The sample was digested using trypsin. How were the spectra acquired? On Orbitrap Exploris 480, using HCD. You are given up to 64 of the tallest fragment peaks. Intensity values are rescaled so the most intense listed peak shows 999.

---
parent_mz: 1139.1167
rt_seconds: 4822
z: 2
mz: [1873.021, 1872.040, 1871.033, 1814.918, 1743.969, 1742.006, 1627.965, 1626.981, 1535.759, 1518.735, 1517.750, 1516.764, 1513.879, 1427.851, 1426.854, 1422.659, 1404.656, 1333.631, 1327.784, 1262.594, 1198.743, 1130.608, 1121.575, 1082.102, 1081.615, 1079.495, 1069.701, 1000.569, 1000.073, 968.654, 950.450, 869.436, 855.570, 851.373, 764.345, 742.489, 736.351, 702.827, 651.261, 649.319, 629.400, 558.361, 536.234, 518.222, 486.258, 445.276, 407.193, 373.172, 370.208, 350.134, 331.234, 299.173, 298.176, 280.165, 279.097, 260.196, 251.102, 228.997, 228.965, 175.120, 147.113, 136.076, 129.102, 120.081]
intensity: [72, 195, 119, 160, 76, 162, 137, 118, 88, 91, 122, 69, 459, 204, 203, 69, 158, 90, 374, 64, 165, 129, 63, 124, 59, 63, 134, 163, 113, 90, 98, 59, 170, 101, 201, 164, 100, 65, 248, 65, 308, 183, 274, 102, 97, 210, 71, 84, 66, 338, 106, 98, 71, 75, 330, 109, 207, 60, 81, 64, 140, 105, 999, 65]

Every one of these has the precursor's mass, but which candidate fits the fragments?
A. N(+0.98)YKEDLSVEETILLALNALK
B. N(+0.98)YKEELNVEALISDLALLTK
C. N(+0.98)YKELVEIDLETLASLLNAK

Best fit: A
How many b and y ions does each candidate match? 29 for A, 8 for B and 11 for C.

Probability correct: 0.95
Matched peaks: y1 147.11, y2 260.20, y3 331.23, y4 445.28, y5 558.36, y6 629.40, y7 742.49, y8 855.57, y9 968.65, y10 1069.70, y11 1198.74, y12 1327.78, y13 1426.85, y14 1513.88, y15 1626.98, y16 1742.01, y17 1871.03, y18++ 1000.07, y19++ 1081.62, b2 279.10, b3 407.19, b4 536.23, b5 651.26, b6 764.35, b7 851.37, b8 950.45, b9 1079.50, b12 1422.66, b13 1535.76, y1-H2O 129.10, b4-H2O 518.22, b12-H2O 1404.66, b12-H2O++ 702.83, b13-H2O 1517.75, b13-NH3 1518.74, b16-H2O 1814.92, a2 251.10, a6 736.35, precursor-NH3++ 1130.61, ALN internal 299.17, ALNA internal 370.21, KED internal 373.17, KEDL internal 486.26, Imm-Y 136.08, y18++ iso1 1000.57, y13 iso1 1427.85, y17 iso1 1872.04